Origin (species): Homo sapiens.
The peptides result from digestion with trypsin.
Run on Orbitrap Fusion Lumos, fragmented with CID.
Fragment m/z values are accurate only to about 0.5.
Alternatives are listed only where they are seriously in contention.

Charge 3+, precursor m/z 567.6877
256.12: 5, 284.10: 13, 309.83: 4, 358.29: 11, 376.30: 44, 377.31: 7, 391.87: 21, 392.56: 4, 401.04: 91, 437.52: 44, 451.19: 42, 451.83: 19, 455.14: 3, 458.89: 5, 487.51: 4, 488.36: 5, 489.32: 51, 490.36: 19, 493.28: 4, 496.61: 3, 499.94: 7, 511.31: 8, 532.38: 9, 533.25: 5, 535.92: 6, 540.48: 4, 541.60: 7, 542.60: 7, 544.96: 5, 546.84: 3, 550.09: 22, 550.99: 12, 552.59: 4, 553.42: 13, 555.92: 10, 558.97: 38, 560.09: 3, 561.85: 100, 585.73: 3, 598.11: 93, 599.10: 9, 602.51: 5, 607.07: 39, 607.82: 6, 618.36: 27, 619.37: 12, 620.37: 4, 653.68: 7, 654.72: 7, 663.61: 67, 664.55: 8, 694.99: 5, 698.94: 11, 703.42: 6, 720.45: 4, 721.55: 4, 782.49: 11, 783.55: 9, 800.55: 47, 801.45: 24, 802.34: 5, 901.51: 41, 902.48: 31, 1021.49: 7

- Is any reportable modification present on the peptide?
  Yes. Reportable: a TMT 6/10/11-plex tag on the N-terminus and a TMT 6/10/11-plex tag on K10.

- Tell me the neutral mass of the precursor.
  1700.041 Da, obtained as 3 × (m/z − 1.00728).

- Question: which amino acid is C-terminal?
  That is lysine (K).

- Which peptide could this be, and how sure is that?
  [TMT6plex]-LFQPWPTLLK[TMT6plex] 99%

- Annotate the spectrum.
  - 358.29: y1-H2O or b4^2
- 376.30: y1
- 377.31: y1 iso1
- 391.87: y5-H2O^2
- 401.04: y5^2
- 451.19: b5^2
- 489.32: y2
- 499.94: b6^2
- 561.85: precursor-H2O^3
- 602.51: y3
- 607.07: b8^2
- 618.36: b3
- 619.37: b3 iso1
- 663.61: b9^2
- 703.42: y4
- 782.49: y5-H2O
- 800.55: y5
- 801.45: y5 iso1
- 901.51: b5

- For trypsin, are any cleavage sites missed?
  No missed cleavages.